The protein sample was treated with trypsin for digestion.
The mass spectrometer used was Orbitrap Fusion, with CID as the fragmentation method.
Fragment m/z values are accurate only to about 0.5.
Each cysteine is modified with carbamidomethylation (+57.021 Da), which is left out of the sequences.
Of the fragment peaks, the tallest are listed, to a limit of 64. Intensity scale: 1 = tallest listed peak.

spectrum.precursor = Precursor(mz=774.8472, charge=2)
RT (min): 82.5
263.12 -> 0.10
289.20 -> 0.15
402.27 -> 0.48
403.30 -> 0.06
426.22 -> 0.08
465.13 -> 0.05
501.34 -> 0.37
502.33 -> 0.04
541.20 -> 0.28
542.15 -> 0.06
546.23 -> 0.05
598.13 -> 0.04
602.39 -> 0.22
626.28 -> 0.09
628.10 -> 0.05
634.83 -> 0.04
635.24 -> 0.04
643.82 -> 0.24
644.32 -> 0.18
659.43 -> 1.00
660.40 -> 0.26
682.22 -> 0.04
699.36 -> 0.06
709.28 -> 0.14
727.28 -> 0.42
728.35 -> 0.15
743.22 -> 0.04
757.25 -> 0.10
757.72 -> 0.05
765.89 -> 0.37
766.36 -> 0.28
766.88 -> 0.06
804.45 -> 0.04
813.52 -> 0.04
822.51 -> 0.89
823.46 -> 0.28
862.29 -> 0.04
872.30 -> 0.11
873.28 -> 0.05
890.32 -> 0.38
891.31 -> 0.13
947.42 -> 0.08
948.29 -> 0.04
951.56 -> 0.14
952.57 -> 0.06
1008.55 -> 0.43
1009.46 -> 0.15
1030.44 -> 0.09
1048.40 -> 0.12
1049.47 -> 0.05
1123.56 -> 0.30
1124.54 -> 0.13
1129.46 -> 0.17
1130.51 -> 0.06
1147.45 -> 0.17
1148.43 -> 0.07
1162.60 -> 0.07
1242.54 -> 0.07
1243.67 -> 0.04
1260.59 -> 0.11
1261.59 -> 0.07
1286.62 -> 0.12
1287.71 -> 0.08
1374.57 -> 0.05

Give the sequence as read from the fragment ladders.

The precursor is at m/z 774.8472, its charge is 2+, and its neutral mass is 1547.680 Da.

y ladder, starting at 19.018 for water plus a proton, read from the C-terminus:
y2 289.20: +270.18 = maybe N + R; order not shown
y3 402.27: +113.07 = L/I
y4 501.34: +99.07 = V
y5 602.39: +101.05 = T
y6 659.43: +57.04 = G
y7 822.51: +163.08 = Y
y8 951.56: +129.05 = E
y9 1008.55: +56.99 = G
y10 1123.56: +115.01 = D
y11 1286.62: +163.06 = Y
The whole peptide (MH+) lies 262.07 above the last y ion, matching maybe D + F, or D + M(+15.99), or M + M, or V + Y; order not shown

Reading the b ions from the N-terminus, with a proton (1.007) as the start:
b2 263.12: +262.11 = maybe D + F, or D + M(+15.99), or M + M, or V + Y; order not shown
b3 426.22: +163.10 = Y
b4 541.20: +114.98 = D
b5 598.13: +56.93 = G
b6 727.28: +129.15 = E
b7 890.32: +163.04 = Y
b8 947.42: +57.10 = G
b9 1048.40: +100.98 = T
b10 1147.45: +99.05 = V
b11 1260.59: +113.14 = L/I
b12 1374.57: +113.98 = N
From the final b ion to the whole peptide (MH+ minus water): 156.11 = R

Partial sequence: <gap 262.11>YDGEYGTVLNR. Each L may be isoleucine.

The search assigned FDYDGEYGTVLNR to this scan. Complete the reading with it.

- FD: calculated 262.095, observed 262.11
Calculated mass 1547.689 Da; observed 1547.680 Da.

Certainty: 99%
Interpreted peaks: {"b2": 263.12, "y2": 289.20, "y3": 402.27, "y3 isotope": 403.30, "b3": 426.22, "y4": 501.34, "y4 isotope": 502.33, "b4": 541.20, "b4 isotope": 542.15, "b5": 598.13, "y5": 602.39, "y11-H2O 2+": 634.83, "y11 2+": 643.82, "y6": 659.43, "y6 isotope": 660.40, "a6": 699.36, "b6-H2O": 709.28, "b6": 727.28, "b6 isotope": 728.35, "p-H2O 2+": 765.89, "y7-H2O": 804.45, "y7": 822.51, "y7 isotope": 823.46, "a7": 862.29, "b7-H2O": 872.30, "b7-H2O isotope": 873.28, "b7": 890.32, "b7 isotope": 891.31, "b8": 947.42, "b8 isotope": 948.29, "y8": 951.56, "y8 isotope": 952.57, "y9": 1008.55, "y9 isotope": 1009.46, "b9-H2O": 1030.44, "b9": 1048.40, "b9 isotope": 1049.47, "y10": 1123.56, "y10 isotope": 1124.54, "b10-H2O": 1129.46, "b10-H2O isotope": 1130.51, "b10": 1147.45, "b10 isotope": 1148.43, "b11-H2O": 1242.54, "b11-H2O isotope": 1243.67, "b11": 1260.59, "b11 isotope": 1261.59, "y11": 1286.62, "y11 isotope": 1287.71, "b12": 1374.57}